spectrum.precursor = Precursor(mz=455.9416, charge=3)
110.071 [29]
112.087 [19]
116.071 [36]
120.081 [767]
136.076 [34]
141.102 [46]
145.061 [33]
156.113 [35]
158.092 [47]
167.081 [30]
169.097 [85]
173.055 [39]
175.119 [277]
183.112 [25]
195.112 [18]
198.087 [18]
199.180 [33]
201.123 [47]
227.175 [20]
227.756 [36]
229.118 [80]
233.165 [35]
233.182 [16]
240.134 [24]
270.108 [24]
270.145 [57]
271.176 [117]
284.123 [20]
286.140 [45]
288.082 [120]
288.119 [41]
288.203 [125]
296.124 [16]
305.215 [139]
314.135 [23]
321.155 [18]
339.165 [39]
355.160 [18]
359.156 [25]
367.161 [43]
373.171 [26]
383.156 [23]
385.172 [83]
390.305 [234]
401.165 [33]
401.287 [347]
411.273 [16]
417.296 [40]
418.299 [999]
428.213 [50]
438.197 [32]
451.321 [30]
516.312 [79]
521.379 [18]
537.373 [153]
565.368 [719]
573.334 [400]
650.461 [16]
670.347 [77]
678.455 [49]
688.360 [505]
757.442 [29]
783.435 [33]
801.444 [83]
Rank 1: (+304.21)-LFLDGDILR - confident
Formula: C57[13C]7H105N13[15N]2O17 | Calculated monoisotopic mass: 1364.7988 Da | Error: +3.0 ppm | Measured neutral mass: 1364.803 Da | Residues the ladder does not order: none
Marked peaks:
110.071 [29] ?
112.087 [19] imm(R-NH3)
116.071 [36] ?
120.081 [767] imm(F)
136.076 [34] ?
141.102 [46] ?
145.061 [33] int DG-CO
156.113 [35] ?
158.092 [47] y1-NH3+
167.081 [30] ?
169.097 [85] ?
173.055 [39] int DG
175.119 [277] y1+
183.112 [25] ?
195.112 [18] ?
198.087 [18] ?
199.180 [33] int IL-CO
201.123 [47] int LD-CO
227.175 [20] int IL
227.756 [36] ?
229.118 [80] int LD
233.165 [35] ?
233.182 [16] ?
240.134 [24] ?
270.108 [24] ?
270.145 [57] ?
271.176 [117] y2-NH3+
284.123 [20] ?
286.140 [45] int LDG
288.082 [120] int DGD
288.119 [41] ?
288.203 [125] y2+
296.124 [16] ?
305.215 [139] intact tag
314.135 [23] ?
321.155 [18] ?
339.165 [39] ?
355.160 [18] ?
359.156 [25] ?
367.161 [43] ?
373.171 [26] ?
383.156 [23] ?
385.172 [83] ?
390.305 [234] a1+
401.165 [33] int LDGD
401.287 [347] y3+
411.273 [16] ?
417.296 [40] ?
418.299 [999] b1+
428.213 [50] ?
438.197 [32] ?
451.321 [30] ?
516.312 [79] y4+
521.379 [18] ?
537.373 [153] a2+
565.368 [719] b2+
573.334 [400] y5+
650.461 [16] a3+
670.347 [77] y6-H2O+
678.455 [49] b3+
688.360 [505] y6+
757.442 [29] ?
783.435 [33] y7-H2O+
801.444 [83] y7+

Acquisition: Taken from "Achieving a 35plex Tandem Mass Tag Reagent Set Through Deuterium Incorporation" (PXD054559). Sampled organism(s): Homo sapiens. Sample details: material: cells. Digest: trypsin. How were the ions fragmented? By HCD.